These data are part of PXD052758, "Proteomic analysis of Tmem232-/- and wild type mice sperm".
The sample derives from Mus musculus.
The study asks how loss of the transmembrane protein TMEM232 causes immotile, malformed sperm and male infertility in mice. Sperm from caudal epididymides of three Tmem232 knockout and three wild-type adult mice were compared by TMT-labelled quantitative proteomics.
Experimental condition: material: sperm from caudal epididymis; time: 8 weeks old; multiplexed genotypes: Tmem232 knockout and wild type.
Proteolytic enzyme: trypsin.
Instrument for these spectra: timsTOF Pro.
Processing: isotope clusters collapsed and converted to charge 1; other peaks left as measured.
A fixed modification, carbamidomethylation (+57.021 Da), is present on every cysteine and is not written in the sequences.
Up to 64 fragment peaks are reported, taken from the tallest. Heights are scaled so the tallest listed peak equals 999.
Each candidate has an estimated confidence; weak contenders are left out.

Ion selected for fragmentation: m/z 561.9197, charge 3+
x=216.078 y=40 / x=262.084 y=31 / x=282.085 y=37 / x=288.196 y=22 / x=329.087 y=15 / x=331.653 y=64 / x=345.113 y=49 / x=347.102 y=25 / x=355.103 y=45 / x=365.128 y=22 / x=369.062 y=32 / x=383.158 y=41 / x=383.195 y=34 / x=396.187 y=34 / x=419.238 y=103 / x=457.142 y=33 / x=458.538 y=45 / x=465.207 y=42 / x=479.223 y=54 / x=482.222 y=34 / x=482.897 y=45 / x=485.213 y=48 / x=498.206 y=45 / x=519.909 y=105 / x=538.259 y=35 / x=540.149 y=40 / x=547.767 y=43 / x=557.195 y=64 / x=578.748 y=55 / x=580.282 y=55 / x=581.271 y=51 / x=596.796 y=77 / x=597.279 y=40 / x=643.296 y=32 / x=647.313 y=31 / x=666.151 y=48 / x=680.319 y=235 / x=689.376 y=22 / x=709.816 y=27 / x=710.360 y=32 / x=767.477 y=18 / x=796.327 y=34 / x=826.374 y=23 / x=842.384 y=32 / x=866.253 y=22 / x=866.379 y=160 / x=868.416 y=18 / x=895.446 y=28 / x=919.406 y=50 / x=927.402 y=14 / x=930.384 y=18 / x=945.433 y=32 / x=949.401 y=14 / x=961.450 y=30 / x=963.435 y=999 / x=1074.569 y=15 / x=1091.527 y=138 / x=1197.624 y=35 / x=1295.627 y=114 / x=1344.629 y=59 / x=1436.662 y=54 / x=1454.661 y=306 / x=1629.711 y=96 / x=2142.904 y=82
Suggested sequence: ETCTTKPGETCMIR (confidence 99%)
Modifications: only the fixed ones; Formula: C66H114N20O25S3; Calculated mass: 1682.7426 Da; Intensity explained: 45%; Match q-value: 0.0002; Order not fixed by the main ion series: E1-C3, G8-E9, T10-C11, I13-R14
Labelled peaks:
288.20,y2+
419.24,y3+
680.32,y5+
866.38,y7+
963.44,y8+
482.22,y8++
1091.53,y9+
596.80,y10++
647.31,y11++
331.65,y5-H2O++
945.43,y8-H2O+
262.08,internal TC